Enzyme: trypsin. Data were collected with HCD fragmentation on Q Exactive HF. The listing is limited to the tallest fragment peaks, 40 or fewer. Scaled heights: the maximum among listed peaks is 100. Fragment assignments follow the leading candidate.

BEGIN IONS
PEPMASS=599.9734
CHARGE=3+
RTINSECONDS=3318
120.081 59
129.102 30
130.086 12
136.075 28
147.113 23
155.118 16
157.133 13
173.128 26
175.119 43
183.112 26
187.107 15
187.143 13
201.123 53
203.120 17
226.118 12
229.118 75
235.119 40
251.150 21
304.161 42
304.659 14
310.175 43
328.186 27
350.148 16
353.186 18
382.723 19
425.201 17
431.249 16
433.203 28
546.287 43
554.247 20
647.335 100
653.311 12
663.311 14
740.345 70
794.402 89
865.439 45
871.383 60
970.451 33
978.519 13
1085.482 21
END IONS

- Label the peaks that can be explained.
  y1 +R = 175.119, y2 +E = 304.161, y3 +E = 433.203, y4 +L = 546.287, y5 +T = 647.335, y6 +F = 794.402, y7 +A = 865.439, y8 +L = 978.519, b3 +DPH = 350.148, b6++ +LNK = 353.186, imm(F) = 120.081

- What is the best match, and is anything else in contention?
  DPHLNKDLAFTLEER
Estimated probability: 99%
Could also be: n/a

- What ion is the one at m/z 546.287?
  Ion y4 is the peak at m/z 546.287: the last 4 residues (LEER), charge 1+.

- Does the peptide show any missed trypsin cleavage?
  1 left uncut: after K6.